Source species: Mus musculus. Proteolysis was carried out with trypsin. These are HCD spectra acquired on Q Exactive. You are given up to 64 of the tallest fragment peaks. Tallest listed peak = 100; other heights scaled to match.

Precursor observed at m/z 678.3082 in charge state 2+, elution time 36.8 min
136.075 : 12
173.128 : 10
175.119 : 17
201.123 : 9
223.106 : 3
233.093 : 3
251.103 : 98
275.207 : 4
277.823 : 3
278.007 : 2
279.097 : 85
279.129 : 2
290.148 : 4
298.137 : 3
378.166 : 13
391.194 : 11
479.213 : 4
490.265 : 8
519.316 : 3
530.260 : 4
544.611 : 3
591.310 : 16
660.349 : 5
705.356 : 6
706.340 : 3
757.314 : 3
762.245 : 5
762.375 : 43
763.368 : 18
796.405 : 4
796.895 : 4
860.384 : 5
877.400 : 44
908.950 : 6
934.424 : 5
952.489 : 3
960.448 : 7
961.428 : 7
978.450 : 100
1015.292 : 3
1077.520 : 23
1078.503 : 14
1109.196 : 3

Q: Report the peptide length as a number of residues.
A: 12 residues long.

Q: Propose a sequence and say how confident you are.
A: DYVTDGNTVTDR (confidence 99%)

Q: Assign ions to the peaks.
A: 136.075 [imm. Y], 173.128 [VT-CO internal], 175.119 [y(1)], 201.123 [VT internal], 251.103 [a(2)], 279.097 [b(2)], 290.148 [y(2)], 378.166 [b(3)], 391.194 [y(3)], 479.213 [b(4)], 490.265 [y(4)], 530.260 [y(10)-H2O++], 591.310 [y(5)], 705.356 [y(6)], 762.375 [y(7)], 877.400 [y(8)], 960.448 [y(9)-H2O], 961.428 [y(9)-NH3], 978.450 [y(9)], 1077.520 [y(10)]

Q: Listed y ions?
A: y1, y2, y3, y4, y5, y6, y7, y8, y9 and y10.